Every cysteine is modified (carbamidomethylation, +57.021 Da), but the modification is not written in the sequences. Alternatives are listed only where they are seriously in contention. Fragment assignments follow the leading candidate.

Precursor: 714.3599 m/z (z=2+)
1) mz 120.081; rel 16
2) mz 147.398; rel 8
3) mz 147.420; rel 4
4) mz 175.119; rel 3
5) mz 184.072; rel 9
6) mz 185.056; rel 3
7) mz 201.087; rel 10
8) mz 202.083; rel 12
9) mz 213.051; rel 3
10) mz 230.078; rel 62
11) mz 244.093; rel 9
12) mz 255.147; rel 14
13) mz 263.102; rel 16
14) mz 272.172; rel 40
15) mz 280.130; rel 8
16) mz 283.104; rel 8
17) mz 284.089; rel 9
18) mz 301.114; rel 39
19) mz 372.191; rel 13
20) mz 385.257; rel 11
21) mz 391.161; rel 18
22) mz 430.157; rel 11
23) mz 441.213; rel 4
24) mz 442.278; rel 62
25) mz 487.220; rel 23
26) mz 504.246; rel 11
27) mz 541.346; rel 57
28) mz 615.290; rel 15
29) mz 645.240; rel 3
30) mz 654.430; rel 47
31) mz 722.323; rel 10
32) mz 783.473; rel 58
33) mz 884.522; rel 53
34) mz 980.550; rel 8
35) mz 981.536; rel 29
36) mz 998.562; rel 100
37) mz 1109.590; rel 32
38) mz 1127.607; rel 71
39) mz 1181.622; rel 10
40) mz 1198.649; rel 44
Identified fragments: y1 = 175.119; y2 = 272.172; y3 = 385.257; y4 = 442.278; y5 = 541.346; y6 = 654.430; y7 = 783.473; y8 = 884.522; y9 = 998.562; y10 = 1127.607; y11 = 1198.649; b2 = 230.078; b3 = 301.114; b4 = 430.157; y2-NH3 = 255.147; y9-H2O = 980.550; y9-NH3 = 981.536; y10-H2O = 1109.590; y11-NH3 = 1181.622; b2-NH3 = 213.051; b3-H2O = 283.104; b3-NH3 = 284.089; a2 = 202.083; int AE = 201.087; int EN = 244.093
Peptide candidates:
  NDAENTEIVGLPR (confidence 0.99)
PTMs: none | Backbone bonds with an ion: 11 of 12 | Precursor neutral mass: 1426.705 Da | Order not shown by the fragments: N1-D2

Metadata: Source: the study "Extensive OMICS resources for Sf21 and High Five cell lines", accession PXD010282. The study's record names Spodoptera frugiperda and Trichoplusia ni. Conditions of this sample: strain: High Five; material: cells; extract: tryptic peptides, high pH reversed-phase prefractionated; method: MaxQuant Andromeda peak list, HCD FTMS. Cleaved with trypsin. Peaks come from MaxQuant's processed lists, in which most multiply charged fragments are given as 1+.